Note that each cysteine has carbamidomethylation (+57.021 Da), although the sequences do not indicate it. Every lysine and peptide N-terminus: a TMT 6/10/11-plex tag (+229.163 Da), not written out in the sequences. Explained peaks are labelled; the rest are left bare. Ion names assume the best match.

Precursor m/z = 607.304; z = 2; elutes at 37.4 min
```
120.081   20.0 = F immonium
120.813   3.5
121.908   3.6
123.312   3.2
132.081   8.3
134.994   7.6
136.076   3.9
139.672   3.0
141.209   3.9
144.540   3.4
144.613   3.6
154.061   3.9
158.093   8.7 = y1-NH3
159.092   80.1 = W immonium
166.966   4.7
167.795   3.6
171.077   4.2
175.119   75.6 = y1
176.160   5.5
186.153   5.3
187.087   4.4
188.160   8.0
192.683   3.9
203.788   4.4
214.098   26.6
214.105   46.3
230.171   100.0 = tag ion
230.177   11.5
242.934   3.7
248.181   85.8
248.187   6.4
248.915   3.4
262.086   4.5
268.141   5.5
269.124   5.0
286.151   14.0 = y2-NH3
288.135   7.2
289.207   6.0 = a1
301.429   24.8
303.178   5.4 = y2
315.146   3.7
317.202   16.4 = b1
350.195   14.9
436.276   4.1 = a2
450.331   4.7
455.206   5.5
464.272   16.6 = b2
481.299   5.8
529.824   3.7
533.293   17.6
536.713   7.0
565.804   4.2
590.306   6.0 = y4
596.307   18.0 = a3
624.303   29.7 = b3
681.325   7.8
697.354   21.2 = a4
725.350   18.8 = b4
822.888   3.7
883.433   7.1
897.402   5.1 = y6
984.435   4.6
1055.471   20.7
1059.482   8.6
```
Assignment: SFCTWQR - confident
Modifications: only the fixed ones; Elemental formula: C51[13C]4H81N14[15N]O14S; Monoisotopic mass: 1212.5913 Da; Taxon: Mus musculus; Precursor neutral mass: 1212.593 Da; Residues whose order the peaks leave open: none

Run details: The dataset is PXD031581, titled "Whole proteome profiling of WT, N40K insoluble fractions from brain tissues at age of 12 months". The sample under study is from Mus musculus. Sample conditions: run type: fraction series; material: hippocampus; time: 12 months of age; extract: RIPA-insoluble fraction (8 M urea, 2% SDS); tmt mix: wild type and N40K transgenic; fraction: 15. Protease: trypsin. Measured on Q Exactive HF (HCD).